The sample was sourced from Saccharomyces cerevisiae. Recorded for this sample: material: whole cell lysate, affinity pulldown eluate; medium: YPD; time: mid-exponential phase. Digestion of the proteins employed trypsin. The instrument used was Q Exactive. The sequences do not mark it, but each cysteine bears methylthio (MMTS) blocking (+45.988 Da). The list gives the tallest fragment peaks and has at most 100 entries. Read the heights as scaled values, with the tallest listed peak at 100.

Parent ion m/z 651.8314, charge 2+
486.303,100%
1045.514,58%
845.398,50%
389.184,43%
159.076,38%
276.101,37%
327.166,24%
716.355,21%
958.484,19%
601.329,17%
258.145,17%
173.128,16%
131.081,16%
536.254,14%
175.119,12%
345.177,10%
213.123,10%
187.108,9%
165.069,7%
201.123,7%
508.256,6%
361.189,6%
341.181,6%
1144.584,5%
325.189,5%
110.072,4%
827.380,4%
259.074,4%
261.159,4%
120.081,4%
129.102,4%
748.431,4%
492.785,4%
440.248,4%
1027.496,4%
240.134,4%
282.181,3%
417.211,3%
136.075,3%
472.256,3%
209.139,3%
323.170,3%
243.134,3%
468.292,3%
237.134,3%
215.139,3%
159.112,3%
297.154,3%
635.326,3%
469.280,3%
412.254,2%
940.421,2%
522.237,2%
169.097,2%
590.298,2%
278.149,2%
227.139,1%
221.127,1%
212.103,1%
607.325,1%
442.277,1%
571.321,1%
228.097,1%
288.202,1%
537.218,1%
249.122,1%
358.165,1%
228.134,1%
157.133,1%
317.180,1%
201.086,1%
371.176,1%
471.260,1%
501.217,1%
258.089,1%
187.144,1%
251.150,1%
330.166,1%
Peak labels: y(1) = 175.119 | y(2) = 288.202 | y(4) = 486.303 | y(5) = 601.329 | y(6) = 716.355 | y(7) = 845.398 | y(8) = 958.484 | y(9) = 1045.514 | y(10) = 1144.584 | b(2) = 159.076 | b(3) = 258.145 | b(4) = 345.177 | y(4)-H2O = 468.292 | y(4)-NH3 = 469.280 | y(9)-H2O = 1027.496 | b(3)-H2O = 240.134 | b(4)-H2O = 327.166 | b(5)-H2O = 440.248 | a(2) = 131.081 | a(4) = 317.180 | internal VS-CO = 159.112 | internal VS-H2O = 169.097 | internal SI-CO = 173.128 | internal VS = 187.108 | internal TI-CO = 187.144 | internal SI = 201.123 | internal TI = 215.139 | internal IE = 243.134 | internal SIE = 330.166
ID: SAVSIEDDPTIR (high, 99%)
Matched intensity: 66%
Bonds covered: 9 of 11
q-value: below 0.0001